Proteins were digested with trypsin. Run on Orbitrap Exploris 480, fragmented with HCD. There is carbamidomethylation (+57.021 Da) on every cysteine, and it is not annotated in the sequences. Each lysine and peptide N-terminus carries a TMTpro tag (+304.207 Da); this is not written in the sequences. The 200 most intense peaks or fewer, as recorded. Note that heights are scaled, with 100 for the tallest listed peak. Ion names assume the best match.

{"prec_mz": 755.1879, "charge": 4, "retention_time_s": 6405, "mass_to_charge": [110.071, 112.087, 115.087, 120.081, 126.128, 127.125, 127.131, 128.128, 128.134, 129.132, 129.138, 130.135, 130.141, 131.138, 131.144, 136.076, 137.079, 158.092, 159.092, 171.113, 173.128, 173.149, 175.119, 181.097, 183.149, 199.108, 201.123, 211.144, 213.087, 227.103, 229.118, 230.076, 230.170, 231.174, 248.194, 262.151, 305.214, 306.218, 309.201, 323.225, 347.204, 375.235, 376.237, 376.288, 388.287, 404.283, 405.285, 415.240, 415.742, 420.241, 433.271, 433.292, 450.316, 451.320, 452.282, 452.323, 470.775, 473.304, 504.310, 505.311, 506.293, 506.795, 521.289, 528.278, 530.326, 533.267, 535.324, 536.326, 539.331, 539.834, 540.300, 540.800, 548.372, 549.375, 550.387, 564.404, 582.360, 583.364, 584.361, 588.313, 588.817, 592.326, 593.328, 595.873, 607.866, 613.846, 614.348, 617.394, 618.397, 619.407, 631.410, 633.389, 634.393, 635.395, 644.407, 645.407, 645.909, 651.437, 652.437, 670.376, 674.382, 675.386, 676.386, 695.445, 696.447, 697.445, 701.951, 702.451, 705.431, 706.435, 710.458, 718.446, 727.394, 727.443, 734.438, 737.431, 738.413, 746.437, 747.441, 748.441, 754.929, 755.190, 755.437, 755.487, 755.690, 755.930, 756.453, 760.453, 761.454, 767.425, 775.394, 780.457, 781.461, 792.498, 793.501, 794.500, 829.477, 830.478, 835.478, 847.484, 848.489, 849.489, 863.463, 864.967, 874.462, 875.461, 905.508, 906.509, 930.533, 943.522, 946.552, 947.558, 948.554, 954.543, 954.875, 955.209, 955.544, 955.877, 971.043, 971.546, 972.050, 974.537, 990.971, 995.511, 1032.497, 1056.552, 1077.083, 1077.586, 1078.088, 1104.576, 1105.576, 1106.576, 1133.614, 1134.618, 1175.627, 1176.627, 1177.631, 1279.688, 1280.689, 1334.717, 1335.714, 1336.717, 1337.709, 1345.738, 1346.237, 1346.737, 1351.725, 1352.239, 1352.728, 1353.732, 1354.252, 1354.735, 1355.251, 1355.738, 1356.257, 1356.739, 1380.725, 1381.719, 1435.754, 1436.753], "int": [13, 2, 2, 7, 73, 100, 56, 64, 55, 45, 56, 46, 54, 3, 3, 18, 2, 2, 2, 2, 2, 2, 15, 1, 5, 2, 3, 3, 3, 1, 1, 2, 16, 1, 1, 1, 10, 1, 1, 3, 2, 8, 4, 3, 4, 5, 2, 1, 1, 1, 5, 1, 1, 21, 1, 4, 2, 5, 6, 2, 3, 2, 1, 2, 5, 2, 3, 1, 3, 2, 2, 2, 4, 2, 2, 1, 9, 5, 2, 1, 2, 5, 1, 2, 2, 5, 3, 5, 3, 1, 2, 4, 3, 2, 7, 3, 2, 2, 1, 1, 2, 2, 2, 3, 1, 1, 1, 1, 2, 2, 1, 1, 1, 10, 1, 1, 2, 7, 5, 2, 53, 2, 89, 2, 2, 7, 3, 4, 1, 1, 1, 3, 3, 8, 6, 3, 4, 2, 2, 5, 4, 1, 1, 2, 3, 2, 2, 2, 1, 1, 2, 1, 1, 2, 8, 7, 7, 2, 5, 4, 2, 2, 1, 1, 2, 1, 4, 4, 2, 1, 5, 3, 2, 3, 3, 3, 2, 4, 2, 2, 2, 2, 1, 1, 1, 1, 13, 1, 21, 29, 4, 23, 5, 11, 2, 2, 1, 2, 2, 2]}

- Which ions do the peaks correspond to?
  imm(R-NH3) 112.087 | reporter ion 126.128 | reporter ion 127.125 | reporter ion 127.131 | reporter ion 128.128 | reporter ion 128.134 | reporter ion 129.132 | reporter ion 129.138 | reporter ion 130.135 | reporter ion 130.141 | reporter ion 131.138 | reporter ion 131.144 | imm(Y) 136.076 | imm(Y) isotope 137.079 | y1-NH3 158.092 | y1 175.119 | cleaved tag 305.214 | cleaved tag isotope 306.218 | y3 347.204 | b1 433.271 | b2^2+ 433.292 | b3-NH3^2+ 473.304 | b4-H2O^2+ 530.326 | y5 533.267 | b4^2+ 539.331 | b4^2+ isotope 539.834 | b5^2+ 595.873 | y11^2+ 613.846 | y11^2+ isotope 614.348 | b7^2+ 701.951 | b7^2+ isotope 702.451 | precursor^4+ 755.190 | y7 775.394 | y15^2+ 864.967 | y8 874.462 | y8 isotope 875.461 | y17^2+ 971.043 | y17^2+ isotope 971.546 | y17^2+ 2nd isotope 972.050 | y19^2+ 1077.083 | y19^2+ isotope 1077.586 | y19^2+ 2nd isotope 1078.088 | y13-NH3 1435.754 | y13-NH3 isotope 1436.753

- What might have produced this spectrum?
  {"QKPDIVLYPEPVRVLEGETAR": "almost certain"}
Further peaks fit a co-eluting peptide: VMVAEALDISR (2+, m/z 754.43): y2 262.151 | y3 375.235 | b2 535.324 | b3 634.393 | y6 674.382 | b4 705.431 | b6 905.508 | y10 1104.576 | b8 1133.614